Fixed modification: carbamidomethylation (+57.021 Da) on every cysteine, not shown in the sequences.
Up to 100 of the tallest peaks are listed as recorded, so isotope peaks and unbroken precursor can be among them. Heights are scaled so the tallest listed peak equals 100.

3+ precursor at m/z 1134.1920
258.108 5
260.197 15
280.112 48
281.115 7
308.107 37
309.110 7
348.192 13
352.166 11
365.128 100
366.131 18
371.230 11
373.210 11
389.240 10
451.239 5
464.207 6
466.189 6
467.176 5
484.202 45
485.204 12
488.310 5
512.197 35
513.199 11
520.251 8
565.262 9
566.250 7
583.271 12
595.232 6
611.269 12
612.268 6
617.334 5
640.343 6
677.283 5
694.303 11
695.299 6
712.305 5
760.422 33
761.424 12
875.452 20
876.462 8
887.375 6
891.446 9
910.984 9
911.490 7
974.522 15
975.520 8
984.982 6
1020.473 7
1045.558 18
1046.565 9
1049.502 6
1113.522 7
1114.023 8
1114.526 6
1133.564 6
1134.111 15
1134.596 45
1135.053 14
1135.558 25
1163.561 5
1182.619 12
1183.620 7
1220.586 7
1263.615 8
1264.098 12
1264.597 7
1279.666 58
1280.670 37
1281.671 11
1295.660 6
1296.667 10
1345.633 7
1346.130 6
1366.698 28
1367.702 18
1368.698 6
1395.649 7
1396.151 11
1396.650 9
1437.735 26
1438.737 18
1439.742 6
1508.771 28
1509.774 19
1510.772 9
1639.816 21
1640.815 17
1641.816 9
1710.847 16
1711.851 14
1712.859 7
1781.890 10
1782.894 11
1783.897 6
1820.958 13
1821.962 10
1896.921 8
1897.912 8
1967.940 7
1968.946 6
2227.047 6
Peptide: CFGFVTYSNVEEADAAMAASPHAVDGNTVELK [firm, 99%]
Modified residues: only the fixed ones; Precursor mass error: +4.5 ppm; Share of listed intensity explained: 77%; Cleavages seen: 23 of 31; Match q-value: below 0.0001; Precursor neutral mass: 3399.554 Da
Annotated peaks:
ADA internal	258.108
y2	260.197
a2	280.112
a2 13C	281.115
b2	308.107
b2 13C	309.110
FVT internal	348.192
FGF internal	352.166
b3	365.128
b3 13C	366.131
y3-H2O	371.230
y3	389.240
a4	484.202
a4 13C	485.204
y4	488.310
b4	512.197
b4 13C	513.199
PHAVD internal	520.251
a5	583.271
b5	611.269
b5 13C	612.268
y12(2+)	640.343
b6-H2O	694.303
b6	712.305
y7	760.422
y7 13C	761.424
y8	875.452
y8 13C	876.462
y18(2+)	891.446
y9	974.522
y9 13C	975.520
y10	1045.558
y10 13C	1046.565
y22(2+)	1113.522
y22(2+) 13C	1114.023
y22(2+) 13C2	1114.526
y11	1182.619
y11 13C	1183.620
y12	1279.666
y12 13C	1280.670
y12 13C2	1281.671
y13	1366.698
y13 13C	1367.702
y13 13C2	1368.698
y27(2+)	1395.649
y27(2+) 13C	1396.151
y27(2+) 13C2	1396.650
y14	1437.735
y14 13C	1438.737
y14 13C2	1439.742
y15	1508.771
y15 13C	1509.774
y15 13C2	1510.772
y16	1639.816
y16 13C	1640.815
y16 13C2	1641.816
y17	1710.847
y17 13C	1711.851
y17 13C2	1712.859
y18	1781.890
y18 13C	1782.894
y18 13C2	1783.897
y19	1896.921
y19 13C	1897.912
y20	1967.940
y20 13C	1968.946

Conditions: Derived from Mus musculus. The sample: genotype: wild type. Enzyme: trypsin. The fragmentation method was HCD.